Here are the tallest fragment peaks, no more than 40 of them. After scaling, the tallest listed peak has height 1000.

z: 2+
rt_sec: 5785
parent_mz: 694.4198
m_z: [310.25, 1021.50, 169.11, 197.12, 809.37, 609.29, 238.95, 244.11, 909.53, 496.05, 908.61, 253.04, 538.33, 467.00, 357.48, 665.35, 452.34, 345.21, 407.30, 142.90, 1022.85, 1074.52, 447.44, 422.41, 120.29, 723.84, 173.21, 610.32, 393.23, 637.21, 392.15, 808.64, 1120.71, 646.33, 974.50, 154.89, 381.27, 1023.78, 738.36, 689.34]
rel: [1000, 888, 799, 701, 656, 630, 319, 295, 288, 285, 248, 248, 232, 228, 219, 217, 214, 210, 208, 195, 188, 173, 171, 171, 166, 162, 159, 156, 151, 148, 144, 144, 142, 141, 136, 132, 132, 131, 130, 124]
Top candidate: GIPVLVSLLDHPK - 0.99
Calculated monoisotopic mass: 1386.8235 Da
Intensity explained: 33%
Cleavages seen: 8 of 12
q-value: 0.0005
Protein match: ARVCF delta catenin family member b isoform X1 (arvcfb, A0A8M3B2J5)
Position in protein: 480-492
Observed mass: 1386.825 Da
Residues whose order the peaks leave open: G1-P3, S7-L8, P12-K13
Annotated peaks: {"y9": 1021.50, "y7": 809.37, "y5": 609.29, "y2": 244.11, "y4": 496.05, "y8": 908.61, "a5": 452.34, "y5 isotope": 610.32, "y10": 1120.71, "y3": 381.27}

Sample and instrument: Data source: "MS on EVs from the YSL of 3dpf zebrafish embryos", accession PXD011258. Organism of origin: Danio rerio. Protease used: trypsin. Data were collected with HCD fragmentation on LTQ Orbitrap. Low-resolution MS/MS; allow 0.5 m/z on fragment masses.